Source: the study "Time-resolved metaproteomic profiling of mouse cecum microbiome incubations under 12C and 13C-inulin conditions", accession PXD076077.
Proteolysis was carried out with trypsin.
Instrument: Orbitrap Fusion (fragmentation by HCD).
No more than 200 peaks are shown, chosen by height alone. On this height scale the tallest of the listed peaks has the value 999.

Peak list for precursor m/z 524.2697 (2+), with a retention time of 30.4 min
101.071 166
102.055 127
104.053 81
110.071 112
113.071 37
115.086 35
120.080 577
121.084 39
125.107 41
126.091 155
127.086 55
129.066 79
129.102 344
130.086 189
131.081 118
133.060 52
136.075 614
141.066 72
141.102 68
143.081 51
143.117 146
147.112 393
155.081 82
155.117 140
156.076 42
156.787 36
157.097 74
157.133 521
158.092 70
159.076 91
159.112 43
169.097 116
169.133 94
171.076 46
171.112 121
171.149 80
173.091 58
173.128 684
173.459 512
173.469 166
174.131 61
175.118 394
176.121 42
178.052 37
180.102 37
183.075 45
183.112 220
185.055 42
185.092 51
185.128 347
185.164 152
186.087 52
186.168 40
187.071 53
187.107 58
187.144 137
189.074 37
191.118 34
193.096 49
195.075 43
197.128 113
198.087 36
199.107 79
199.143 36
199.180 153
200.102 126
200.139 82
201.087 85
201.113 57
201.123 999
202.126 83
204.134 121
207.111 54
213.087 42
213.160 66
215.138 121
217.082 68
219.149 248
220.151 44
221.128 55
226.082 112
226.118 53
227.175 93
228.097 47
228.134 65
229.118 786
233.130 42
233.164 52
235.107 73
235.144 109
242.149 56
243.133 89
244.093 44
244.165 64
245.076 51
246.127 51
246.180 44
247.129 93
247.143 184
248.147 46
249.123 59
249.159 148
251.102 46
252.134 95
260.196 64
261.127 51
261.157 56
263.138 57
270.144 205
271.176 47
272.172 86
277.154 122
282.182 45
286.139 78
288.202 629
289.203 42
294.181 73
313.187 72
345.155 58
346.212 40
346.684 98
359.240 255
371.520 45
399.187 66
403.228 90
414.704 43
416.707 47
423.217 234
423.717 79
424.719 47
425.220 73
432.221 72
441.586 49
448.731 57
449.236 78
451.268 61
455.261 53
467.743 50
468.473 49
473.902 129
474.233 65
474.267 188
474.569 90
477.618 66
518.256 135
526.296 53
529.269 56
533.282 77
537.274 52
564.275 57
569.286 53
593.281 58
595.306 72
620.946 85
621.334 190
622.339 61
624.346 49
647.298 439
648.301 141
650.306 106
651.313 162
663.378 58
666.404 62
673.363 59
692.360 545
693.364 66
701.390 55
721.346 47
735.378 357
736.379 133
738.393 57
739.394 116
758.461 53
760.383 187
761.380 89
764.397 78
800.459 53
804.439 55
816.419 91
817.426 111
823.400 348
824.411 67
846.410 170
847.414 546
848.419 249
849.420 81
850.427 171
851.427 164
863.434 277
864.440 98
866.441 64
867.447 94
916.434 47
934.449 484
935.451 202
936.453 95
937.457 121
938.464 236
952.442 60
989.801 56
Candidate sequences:
#1 ISSIEDDLR, very high
Modifications: none
Chemical formula: C43H74N12O18
Precursor mass error: +0.4 ppm
Share of listed intensity explained: 25%
Backbone bonds with an ion: 8 of 8
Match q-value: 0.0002
Stretches of unproven order: none
Fragment annotation:
imm E 102.055
y1-NH3+ 158.092
a2+ 173.128
a2+ iso1 174.131
y1+ 175.118
y1+ iso1 176.121
b2-H2O+ 183.112
b2+ 201.123
b2+ iso1 202.126
b3-H2O+ 270.144
y2-NH3+ 271.176
y2+ 288.202
y2+ iso1 289.203
y3+ 403.228
y4+ 518.256
y5+ 647.298
y5+ iso1 648.301
y6+ 760.383
y6+ iso1 761.380
y7+ 847.414
y7+ iso1 848.419
y7+ iso2 849.420
y8-H2O+ 916.434
y8+ 934.449
y8+ iso1 935.451
y8+ iso2 936.453
Looks chimeric with: LAQNFDALR/2 at m/z 524.28, with b2+ 185.128, b3+ 313.187, y3+ 359.240, y4+ 474.267, y5+ 621.334, y6+ 735.378, y7+ 863.434